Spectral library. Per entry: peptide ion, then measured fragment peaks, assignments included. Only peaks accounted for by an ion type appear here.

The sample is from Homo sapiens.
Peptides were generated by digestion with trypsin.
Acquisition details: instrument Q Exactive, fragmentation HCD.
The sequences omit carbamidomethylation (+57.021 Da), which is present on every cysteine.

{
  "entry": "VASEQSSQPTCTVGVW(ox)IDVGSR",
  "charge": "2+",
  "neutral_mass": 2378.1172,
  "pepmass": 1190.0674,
  "masses": [101.071, 171.113, 175.119, 216.097, 217.082, 258.108, 262.150, 303.129, 319.172, 345.140, 369.176, 387.187, 416.176, 418.240, 432.172, 515.244, 533.267, 559.253, 584.265, 602.276, 646.352, 671.296, 689.309, 799.357, 817.367, 830.413, 848.423, 947.492, 1004.513, 1103.582, 1204.634, 1364.659, 1465.705, 1531.698, 1544.751, 1562.760, 1673.783, 1690.823, 1777.849, 1864.877],
  "heights": [3, 3, 5, 3, 4, 4, 3, 3, 14, 6, 3, 3, 3, 26, 3, 5, 13, 3, 4, 4, 5, 5, 3, 10, 15, 98, 46, 4, 40, 8, 10, 8, 5, 3, 9, 100, 4, 6, 8, 8],
  "ann": ["imm. Q", "b2", "y1", "internal-QS", "internal-SE", "internal-EQ", "y2", "internal-QSS", "y3", "internal-SEQ", "b4-H2O", "b4", "internal-ASEQ", "y4", "internal-SEQS", "b5", "y5", "internal-PTCTV", "b6-H2O", "b6", "y6", "b7-H2O", "b7", "b8-H2O", "b8", "y7-H2O", "y7", "y8", "y9", "y10", "y11", "y12", "y13", "b15", "y14-H2O", "y14", "y15-NH3", "y15", "y16", "y17"]
}
Match probability: 0.90

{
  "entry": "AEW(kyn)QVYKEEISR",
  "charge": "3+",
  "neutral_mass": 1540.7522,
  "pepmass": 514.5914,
  "masses": [102.055, 136.075, 173.092, 175.119, 201.087, 262.151, 375.234, 381.211, 462.742, 504.274, 512.278, 567.295, 567.794, 576.305, 633.319, 662.828, 671.341, 761.413, 924.476, 1023.544, 1151.603],
  "heights": [43, 32, 100, 16, 47, 17, 23, 24, 27, 32, 15, 21, 40, 18, 87, 26, 14, 50, 78, 51, 33],
  "ann": ["imm. E", "imm. Y", "a2", "y1", "b2", "y2", "y3", "y6²⁺", "y7²⁺", "y4", "y8²⁺", "y9-H2O²⁺", "y9-NH3²⁺", "y9²⁺", "y5", "y10-NH3²⁺", "y10²⁺", "y6", "y7", "y8", "y9"]
}
Match probability: 0.90

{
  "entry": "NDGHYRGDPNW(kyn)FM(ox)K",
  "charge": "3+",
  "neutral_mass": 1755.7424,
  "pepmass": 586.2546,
  "masses": [110.071, 120.081, 129.102, 130.086, 147.113, 202.082, 213.050, 230.077, 230.150, 294.148, 377.218, 402.177, 441.215, 449.674, 458.188, 492.220, 555.223, 563.736, 564.921, 580.579, 635.302, 650.257, 658.772, 667.302, 732.345, 764.340, 778.387, 842.385, 898.342, 915.364],
  "heights": [42, 58, 100, 31, 44, 26, 13, 34, 25, 34, 17, 16, 17, 34, 52, 27, 17, 29, 19, 14, 28, 14, 28, 21, 39, 23, 68, 58, 12, 28],
  "ann": ["imm. H", "imm. F", "y1-H2O", "y1-NH3", "y1", "a2", "b2-NH3", "b2", "y2-CH4SO", "y2", "y3-CH4SO", "internal-PNW(kyn)", "y3", "b8-NH3²⁺", "b8²⁺", "internal-YRGD", "b10-NH3²⁺", "b10²⁺", "precursor-CH4SO³⁺", "precursor-NH3³⁺", "y10-CH4SO²⁺", "b11-NH3²⁺", "b11²⁺", "y10²⁺", "y12-CH4SO²⁺", "y12²⁺", "y6-CH4SO", "y6", "b8-NH3", "b8"]
}
Match probability: 0.90